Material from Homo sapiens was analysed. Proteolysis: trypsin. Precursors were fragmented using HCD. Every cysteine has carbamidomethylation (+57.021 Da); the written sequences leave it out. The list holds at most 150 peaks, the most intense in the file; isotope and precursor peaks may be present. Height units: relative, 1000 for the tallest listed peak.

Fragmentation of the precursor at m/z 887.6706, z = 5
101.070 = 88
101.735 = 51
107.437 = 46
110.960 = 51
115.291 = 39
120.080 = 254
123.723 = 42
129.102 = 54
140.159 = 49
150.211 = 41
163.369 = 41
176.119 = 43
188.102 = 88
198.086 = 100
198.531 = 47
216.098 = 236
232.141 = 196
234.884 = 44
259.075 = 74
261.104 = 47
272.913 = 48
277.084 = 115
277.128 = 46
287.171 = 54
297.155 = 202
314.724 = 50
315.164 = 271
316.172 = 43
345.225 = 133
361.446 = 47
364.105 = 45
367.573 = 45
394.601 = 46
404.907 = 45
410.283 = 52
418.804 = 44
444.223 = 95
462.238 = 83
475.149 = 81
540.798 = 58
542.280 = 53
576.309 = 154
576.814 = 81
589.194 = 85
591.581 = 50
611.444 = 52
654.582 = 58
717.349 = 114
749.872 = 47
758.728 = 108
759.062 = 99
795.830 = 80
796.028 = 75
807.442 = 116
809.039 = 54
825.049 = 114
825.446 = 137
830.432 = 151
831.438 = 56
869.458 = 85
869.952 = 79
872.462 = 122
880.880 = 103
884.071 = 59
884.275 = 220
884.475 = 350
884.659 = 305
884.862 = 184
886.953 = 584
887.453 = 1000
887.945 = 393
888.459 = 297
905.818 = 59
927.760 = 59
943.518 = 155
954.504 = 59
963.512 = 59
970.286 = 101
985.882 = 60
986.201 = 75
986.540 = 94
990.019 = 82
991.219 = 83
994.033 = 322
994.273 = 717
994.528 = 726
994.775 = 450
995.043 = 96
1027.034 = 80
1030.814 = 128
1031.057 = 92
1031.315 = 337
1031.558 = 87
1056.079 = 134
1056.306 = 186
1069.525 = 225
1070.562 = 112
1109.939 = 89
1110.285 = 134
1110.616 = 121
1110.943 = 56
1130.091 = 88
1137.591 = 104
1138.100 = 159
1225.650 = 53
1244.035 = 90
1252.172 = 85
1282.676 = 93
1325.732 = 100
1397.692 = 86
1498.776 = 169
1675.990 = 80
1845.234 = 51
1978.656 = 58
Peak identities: y5 717.349 | y6 +L 830.432 | y7 +L 943.518 | y8(2+) +H 540.798 | y9(2+) +A 576.309 | y19(2+) 1137.591 | y19(3+) 758.728 | y22(3+) +LVE 872.462 | y28(3+) 1109.939 | b2 +QS 216.098 | b4 +VF 462.238 | y16-NH3(2+) 954.504 | b2-H2O 198.086 | b3-H2O 297.155 | b4-H2O 444.223 | a1 101.070 | a2 188.102 | a3 287.171 | precursor-H2O(5+) 884.071 | precursor-NH3(5+) 884.275 | imm(F) 120.080 | y9(2+)+i 576.814 | y19(3+)+i 759.062 | y6+i 831.438 | precursor-NH3(5+)+i 884.475 | y19(2+)+i 1138.100
Possible identities: {"QSVFPFESGKPFKIQVLVEPDHFKVAVNDAHLLQYNHR": "high, 90%"}
Calculated mass: 4433.3073 Da
Precursor error: +2.1 ppm
Backbone bonds with an ion: 10 of 37
Protein's organism: Homo sapiens
Neutral mass: 4433.317 Da
Order not fixed by the main ion series: Q1-S2, V3-F4, P5-K10, P11-V16, L17-E19, P20-D29, Q34-R38